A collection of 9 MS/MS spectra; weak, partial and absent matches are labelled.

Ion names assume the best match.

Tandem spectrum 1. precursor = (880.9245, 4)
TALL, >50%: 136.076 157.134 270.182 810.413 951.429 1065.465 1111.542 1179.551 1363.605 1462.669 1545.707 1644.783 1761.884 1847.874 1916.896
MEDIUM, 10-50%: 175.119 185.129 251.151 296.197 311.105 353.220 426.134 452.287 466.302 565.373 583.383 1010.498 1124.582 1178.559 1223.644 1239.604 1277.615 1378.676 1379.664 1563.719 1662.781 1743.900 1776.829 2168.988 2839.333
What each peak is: y1 +R = 175.12; y6 = 810.41; y8 +EA = 1010.50; y9 +T = 1111.54; y10 +Q = 1239.60; b2 +HL = 251.15; b12 = 1363.61; b13 +V = 1462.67; b14 +T = 1563.72; b15 +V = 1662.78; b16 +N = 1776.83; b17 +A = 1847.87; b20 +SYA = 2168.99; b14-H2O = 1545.71; b15-H2O = 1644.78; b18-H2O = 1916.90; internal-AL-CO = 157.13; internal-AL = 185.13; immonium Y = 136.08
Candidates:
#1 HLGADVHFENNEVTVNASYALQTEAPFEYVR (fairly high, 90%)

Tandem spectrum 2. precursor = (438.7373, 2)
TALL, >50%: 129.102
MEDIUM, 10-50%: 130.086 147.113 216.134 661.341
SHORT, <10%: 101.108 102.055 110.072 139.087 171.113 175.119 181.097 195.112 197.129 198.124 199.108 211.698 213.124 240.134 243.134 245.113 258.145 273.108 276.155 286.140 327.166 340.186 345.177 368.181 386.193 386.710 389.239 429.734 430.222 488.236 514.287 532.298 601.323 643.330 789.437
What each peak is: y1 +K = 147.11; y3 +EI = 389.24; b2 +KE = 258.15; b4 +TE = 488.24; y1-H2O = 129.10; y1-NH3 = 130.09; y5-H2O = 601.32; b2-H2O = 240.13; a1 = 101.11; precursor-H2O²⁺ = 429.73; precursor-NH3²⁺ = 430.22; immonium E = 102.06
Candidates:
#1 KETEEIK (low, 40%)
#2 TTEGVIEK (very low, 10%)
More than one peptide fits the precursor and some of the fragments.

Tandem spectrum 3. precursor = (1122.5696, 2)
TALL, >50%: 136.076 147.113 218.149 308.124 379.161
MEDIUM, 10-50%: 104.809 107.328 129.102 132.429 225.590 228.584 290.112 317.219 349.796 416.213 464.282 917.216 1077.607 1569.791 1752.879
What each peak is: y1 +K = 147.11; y2 +A = 218.15; y3 +V = 317.22; y4 +F = 464.28; y9 = 1077.61; y15 = 1752.88; b3 +GSY = 308.12; b4 +A = 379.16; y1-H2O = 129.10; b3-H2O = 290.11; immonium Y = 136.08
Candidates:
#1 GSYAIALFDNDNRETIFVAK (fairly high, 90%)

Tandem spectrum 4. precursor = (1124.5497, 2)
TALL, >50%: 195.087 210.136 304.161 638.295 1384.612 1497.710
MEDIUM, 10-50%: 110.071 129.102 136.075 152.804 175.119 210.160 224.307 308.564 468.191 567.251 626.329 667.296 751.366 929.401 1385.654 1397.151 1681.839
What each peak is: y1 +R = 175.12; y2 +E = 304.16; y5 +TFD = 667.30; y7 +FD = 929.40; y12 = 1384.61; y13 +I = 1497.71; y15 +AI = 1681.84; b2 +GH = 195.09; b5 +GTD = 468.19; b6 +V = 567.25; b7 +A = 638.30; b8 +I = 751.37; immonium H = 110.07
Candidates:
#1 GHGTDVAIIGGLLDFDTFDER (high, 99%)

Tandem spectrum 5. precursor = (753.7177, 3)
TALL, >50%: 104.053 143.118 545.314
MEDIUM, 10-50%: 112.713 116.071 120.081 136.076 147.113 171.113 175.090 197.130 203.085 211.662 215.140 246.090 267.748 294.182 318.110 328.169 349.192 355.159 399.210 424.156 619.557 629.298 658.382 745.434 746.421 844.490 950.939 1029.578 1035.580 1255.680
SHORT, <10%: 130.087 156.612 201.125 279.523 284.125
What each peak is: y1 +K = 147.11; y3 +MA = 349.19; y5 +PV = 545.31; y7 +SI = 745.43; y8 +V = 844.49; y10 +NA = 1029.58; b2 +MA = 203.09; b3 +D = 318.11; b6 +PTI = 629.30; y1-NH3 = 130.09; y2-NH3 = 201.13; y12-H2O = 1255.68; a2 = 175.09; internal-AV-CO = 143.12; internal-AV = 171.11; internal-PV = 197.13; internal-TI = 215.14; internal-MN = 246.09; internal-ADP = 284.13; internal-PVM = 328.17; internal-PVMA = 399.21; immonium M = 104.05
Candidates:
#1 MADPTIVEEIMNAVSIPVMAK (fairly high, 90%)

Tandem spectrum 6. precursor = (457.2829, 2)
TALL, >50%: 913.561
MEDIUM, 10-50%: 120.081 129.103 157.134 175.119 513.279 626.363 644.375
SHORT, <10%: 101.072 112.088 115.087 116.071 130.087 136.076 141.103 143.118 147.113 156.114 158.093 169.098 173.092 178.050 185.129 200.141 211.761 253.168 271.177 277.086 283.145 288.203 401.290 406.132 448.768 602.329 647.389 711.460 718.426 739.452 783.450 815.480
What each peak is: y1 +R = 175.12; y2 +I = 288.20; y3 +I = 401.29; y5 +NE = 644.38; b4 = 513.28; b5 +I = 626.36; b6 +I = 739.45; y1-NH3 = 158.09; y2-NH3 = 271.18; y6-NH3 = 783.45; b2-NH3 = 253.17; precursor-NH3²⁺ = 448.77; precursor = 913.56; immonium R-NH3 = 112.09
Candidates:
#1 IRNEIIR (high, 98%)

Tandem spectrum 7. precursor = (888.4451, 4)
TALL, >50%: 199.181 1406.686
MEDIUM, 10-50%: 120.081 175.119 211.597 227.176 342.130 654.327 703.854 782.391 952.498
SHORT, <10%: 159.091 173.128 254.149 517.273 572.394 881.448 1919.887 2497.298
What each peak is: y1 +R = 175.12; y4 +ENV = 517.27; y5 +H = 654.33; y6 +Q = 782.39; y7 +V = 881.45; y8 +A = 952.50; y12 = 1406.69; y12²⁺ = 703.85; b2 +IL = 227.18; a2 = 199.18; internal-PDE = 342.13; immonium F = 120.08; immonium W = 159.09
Candidates:
#1 ILGTFDWDTQDVRDQQLLPDELAVQHENVR (fairly high, 90%)

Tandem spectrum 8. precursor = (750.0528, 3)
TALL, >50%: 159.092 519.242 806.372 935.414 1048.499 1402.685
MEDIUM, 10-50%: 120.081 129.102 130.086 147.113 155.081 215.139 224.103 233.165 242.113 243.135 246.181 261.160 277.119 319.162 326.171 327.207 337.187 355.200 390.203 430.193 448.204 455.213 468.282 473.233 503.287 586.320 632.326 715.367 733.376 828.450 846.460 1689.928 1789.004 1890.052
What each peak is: y1 +K = 147.11; y3 +GD = 319.16; y4 +E = 448.20; y5 +A = 519.24; y7 +C[+71.0371]I = 806.37; y8 +E = 935.41; y9 +I = 1048.50; y13 = 1402.69; b2 +LF = 261.16; b3 +E = 390.20; b4 +L = 503.29; b5 +E = 632.33; b6 +T = 733.38; b7 +I = 846.46; y1-H2O = 129.10; y1-NH3 = 130.09; y4-H2O = 430.19; b6-H2O = 715.37; b7-H2O = 828.45; a2 = 233.17; internal-PG = 155.08; internal-TI = 215.14; internal-PGS-H2O = 224.10; internal-PGS = 242.11; internal-EL = 243.14; internal-FE = 277.12; internal-IPGS = 355.20; internal-PGSLI = 468.28; immonium F = 120.08
Candidates:
#1 LFELETIPGSLIEC[+71.0371]IAEGDK (fairly high, 90%)

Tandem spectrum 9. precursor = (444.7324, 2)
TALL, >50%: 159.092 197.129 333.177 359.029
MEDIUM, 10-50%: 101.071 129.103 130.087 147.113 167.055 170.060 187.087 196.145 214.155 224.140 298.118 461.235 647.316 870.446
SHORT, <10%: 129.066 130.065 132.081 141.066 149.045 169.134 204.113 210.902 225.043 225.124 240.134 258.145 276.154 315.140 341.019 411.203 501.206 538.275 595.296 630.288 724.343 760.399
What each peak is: y1 +K = 147.11; y2 +E = 276.15; y3 +G = 333.18; y4 +Q = 461.24; y5 +W = 647.32; y6 +L = 760.40; y1-H2O = 129.10; y1-NH3 = 130.09; y2-H2O = 258.15; y5-NH3 = 630.29; b2-H2O = 224.14; b2-NH3 = 225.12; b3-NH3 = 411.20; b4-H2O = 538.28; b5-H2O = 595.30; b6-H2O = 724.34; a1 = 101.07; a2 = 214.16; internal-WQGE = 501.21; immonium W = 159.09
Candidates:
#1 QLWQGEK (high, 99%)

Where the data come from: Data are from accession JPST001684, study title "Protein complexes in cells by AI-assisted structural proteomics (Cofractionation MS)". The analysed material came from Bacillus subtilis subsp. subtilis str. 168. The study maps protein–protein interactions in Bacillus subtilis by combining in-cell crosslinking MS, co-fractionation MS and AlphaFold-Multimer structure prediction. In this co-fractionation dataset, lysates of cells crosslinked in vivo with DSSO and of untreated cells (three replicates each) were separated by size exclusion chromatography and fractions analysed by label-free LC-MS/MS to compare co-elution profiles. Protease used: trypsin. Recorded on Q Exactive.